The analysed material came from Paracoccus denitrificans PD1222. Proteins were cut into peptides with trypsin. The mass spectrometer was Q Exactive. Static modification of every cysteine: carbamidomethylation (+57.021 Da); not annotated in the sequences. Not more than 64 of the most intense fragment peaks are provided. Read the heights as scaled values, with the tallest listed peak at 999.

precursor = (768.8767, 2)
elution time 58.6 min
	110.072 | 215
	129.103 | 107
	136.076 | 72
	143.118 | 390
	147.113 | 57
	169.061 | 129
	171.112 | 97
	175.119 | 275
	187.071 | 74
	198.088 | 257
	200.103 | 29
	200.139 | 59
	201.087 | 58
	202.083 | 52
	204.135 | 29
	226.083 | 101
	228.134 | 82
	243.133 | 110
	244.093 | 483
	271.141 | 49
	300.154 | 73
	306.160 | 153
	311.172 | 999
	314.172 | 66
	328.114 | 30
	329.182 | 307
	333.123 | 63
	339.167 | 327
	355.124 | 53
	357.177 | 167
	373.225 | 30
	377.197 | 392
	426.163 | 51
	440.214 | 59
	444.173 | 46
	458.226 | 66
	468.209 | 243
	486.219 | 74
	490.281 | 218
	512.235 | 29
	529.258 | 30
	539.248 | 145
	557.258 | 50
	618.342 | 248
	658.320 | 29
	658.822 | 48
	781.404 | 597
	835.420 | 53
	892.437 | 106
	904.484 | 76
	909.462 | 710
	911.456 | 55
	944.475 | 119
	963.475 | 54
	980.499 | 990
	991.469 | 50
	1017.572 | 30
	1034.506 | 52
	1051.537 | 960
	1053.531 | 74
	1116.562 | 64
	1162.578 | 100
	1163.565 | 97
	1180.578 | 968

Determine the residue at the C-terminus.
Arginine, written R.

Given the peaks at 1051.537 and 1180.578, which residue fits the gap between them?
Here the gap is 129.041, a match for glutamate (E) with its residue mass of 129.043.

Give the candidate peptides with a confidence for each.
EGGIEAAQYQIAMR, 0.99

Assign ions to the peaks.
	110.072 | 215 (n/a)
	129.103 | 107 (n/a)
	136.076 | 72 (imm. Y)
	143.118 | 390 (int. GI-CO)
	147.113 | 57 (n/a)
	169.061 | 129 (b2-H2O)
	171.112 | 97 (int. GI)
	175.119 | 275 (y1)
	187.071 | 74 (b2)
	198.088 | 257 (n/a)
	200.103 | 29 (int. AQ)
	200.139 | 59 (n/a)
	201.087 | 58 (int. EA)
	202.083 | 52 (n/a)
	204.135 | 29 (n/a)
	226.083 | 101 (b3-H2O)
	228.134 | 82 (int. GGI)
	243.133 | 110 (int. IE)
	244.093 | 483 (b3)
	271.141 | 49 (int. AAQ)
	300.154 | 73 (int. GIE)
	306.160 | 153 (y2)
	311.172 | 999 (n/a)
	314.172 | 66 (int. IEA)
	328.114 | 30 (n/a)
	329.182 | 307 (a4)
	333.123 | 63 (n/a)
	339.167 | 327 (b4-H2O)
	355.124 | 53 (n/a)
	357.177 | 167 (b4)
	373.225 | 30 (n/a)
	377.197 | 392 (y3)
	426.163 | 51 (n/a)
	440.214 | 59 (n/a)
	444.173 | 46 (n/a)
	458.226 | 66 (a5)
	468.209 | 243 (b5-H2O)
	486.219 | 74 (b5)
	490.281 | 218 (y4)
	512.235 | 29 (n/a)
	529.258 | 30 (a6)
	539.248 | 145 (b6-H2O)
	557.258 | 50 (b6)
	618.342 | 248 (y5)
	658.320 | 29 (n/a)
	658.822 | 48 (n/a)
	781.404 | 597 (y6)
	835.420 | 53 (n/a)
	892.437 | 106 (y7-NH3)
	904.484 | 76 (n/a)
	909.462 | 710 (y7)
	911.456 | 55 (n/a)
	944.475 | 119 (n/a)
	963.475 | 54 (y8-NH3)
	980.499 | 990 (y8)
	991.469 | 50 (n/a)
	1017.572 | 30 (n/a)
	1034.506 | 52 (y9-NH3)
	1051.537 | 960 (y9)
	1053.531 | 74 (n/a)
	1116.562 | 64 (n/a)
	1162.578 | 100 (y10-H2O)
	1163.565 | 97 (n/a)
	1180.578 | 968 (y10)

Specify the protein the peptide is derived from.
SPFH domain, Band 7 family protein (Pden_0057, A1AY30), residues 244 to 257.

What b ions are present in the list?
b2, b3, b4, b5 and b6.

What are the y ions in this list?
y1, y2, y3, y4, y5, y6, y7, y8, y9 and y10.

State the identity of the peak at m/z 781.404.
Ion y6 is the peak at m/z 781.404: the last 6 residues (YQIAMR), charge 1+.